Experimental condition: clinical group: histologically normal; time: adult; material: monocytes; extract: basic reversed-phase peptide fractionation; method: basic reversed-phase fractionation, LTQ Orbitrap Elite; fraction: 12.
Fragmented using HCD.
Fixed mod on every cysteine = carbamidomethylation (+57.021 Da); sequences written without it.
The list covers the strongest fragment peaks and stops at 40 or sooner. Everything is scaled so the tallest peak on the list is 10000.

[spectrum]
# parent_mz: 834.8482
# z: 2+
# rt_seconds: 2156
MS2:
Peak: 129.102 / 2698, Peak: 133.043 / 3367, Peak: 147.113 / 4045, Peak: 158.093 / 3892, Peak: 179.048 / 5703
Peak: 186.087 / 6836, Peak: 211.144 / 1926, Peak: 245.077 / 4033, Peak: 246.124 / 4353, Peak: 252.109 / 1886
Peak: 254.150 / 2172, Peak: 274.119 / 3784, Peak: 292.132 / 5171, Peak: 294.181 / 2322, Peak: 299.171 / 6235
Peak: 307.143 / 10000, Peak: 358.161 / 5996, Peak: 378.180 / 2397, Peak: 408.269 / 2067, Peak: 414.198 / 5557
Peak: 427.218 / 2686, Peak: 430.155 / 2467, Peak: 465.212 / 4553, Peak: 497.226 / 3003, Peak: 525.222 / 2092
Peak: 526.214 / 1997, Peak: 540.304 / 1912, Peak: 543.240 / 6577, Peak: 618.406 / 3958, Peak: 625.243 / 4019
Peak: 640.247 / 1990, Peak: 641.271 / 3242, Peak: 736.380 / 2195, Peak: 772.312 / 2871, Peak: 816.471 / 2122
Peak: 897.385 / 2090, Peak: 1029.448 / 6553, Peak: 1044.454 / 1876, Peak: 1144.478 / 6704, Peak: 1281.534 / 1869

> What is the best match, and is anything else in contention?
SWNHN(+0.98)GSLFCSACK
Estimated confidence: 99%
Other candidates: none close

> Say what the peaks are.
129.10 y1-H2O | 133.04 C(cam) immonium | 147.11 y1 | 246.12 a2 | 252.11 internal NH | 274.12 b2 | 307.14 y2 | 378.18 y3 | 465.21 y4 | 497.23 a4 | 525.22 b4 | 625.24 y5 | 640.25 b5 | 641.27 y11^2 | 772.31 y6 | 897.39 b8 | 1029.45 y9 | 1044.45 b9 | 1144.48 y10 | 1281.53 y11

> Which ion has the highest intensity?
What appears at m/z 307.143 is y2, namely the last 2 residues (CK), charge 1+.

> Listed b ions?
b2, b4, b5, b8 and b9.